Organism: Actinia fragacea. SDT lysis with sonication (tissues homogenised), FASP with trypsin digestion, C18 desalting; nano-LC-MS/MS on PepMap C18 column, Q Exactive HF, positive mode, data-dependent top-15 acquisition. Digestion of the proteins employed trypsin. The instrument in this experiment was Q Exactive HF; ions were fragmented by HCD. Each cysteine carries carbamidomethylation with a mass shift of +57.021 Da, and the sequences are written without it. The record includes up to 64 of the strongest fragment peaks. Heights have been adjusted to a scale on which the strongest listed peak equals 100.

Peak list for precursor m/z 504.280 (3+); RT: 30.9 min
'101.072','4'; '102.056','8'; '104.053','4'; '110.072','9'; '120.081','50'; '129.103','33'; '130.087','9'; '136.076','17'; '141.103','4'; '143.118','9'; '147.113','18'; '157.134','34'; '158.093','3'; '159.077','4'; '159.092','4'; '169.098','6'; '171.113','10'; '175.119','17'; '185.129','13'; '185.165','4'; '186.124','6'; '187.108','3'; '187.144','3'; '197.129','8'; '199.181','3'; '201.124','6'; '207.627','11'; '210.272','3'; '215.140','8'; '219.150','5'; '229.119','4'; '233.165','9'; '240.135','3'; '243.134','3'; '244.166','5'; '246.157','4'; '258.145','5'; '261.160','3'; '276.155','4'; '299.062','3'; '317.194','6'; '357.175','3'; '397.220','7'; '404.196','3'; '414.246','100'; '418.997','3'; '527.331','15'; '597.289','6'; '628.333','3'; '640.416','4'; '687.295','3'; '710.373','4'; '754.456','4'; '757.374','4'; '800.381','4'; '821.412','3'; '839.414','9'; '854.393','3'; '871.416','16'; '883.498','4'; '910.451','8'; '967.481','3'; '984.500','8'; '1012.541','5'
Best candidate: ALEGKEENLLPAAR
Confidence in the match: near certain
Mods: none | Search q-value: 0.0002 | Precursor neutral mass: 1509.818 Da
Assigned peaks: 175.119 (y(1)), 246.157 (y(2)), 317.194 (y(3)), 414.246 (y(4)), 207.627 (y(4)(2+)), 527.331 (y(5)), 640.416 (y(6)), 754.456 (y(7)), 883.498 (y(8)), 1012.541 (y(9)), 185.129 (b(2)), 628.333 (b(6)), 757.374 (b(7)), 871.416 (b(8)), 984.500 (b(9)), 158.093 (y(1)-17), 397.220 (y(4)-17), 854.393 (b(8)-17), 967.481 (b(9)-17), 157.134 (a(2)), 141.103 (int(PA-28)), 169.098 (int(PA)), 186.124 (int(GK)), 215.140 (int(LE-28)), 240.135 (int(PAA)), 243.134 (int(LE)), 258.145 (int(KE)), 357.175 (int(ENL)), 102.056 (imm. E)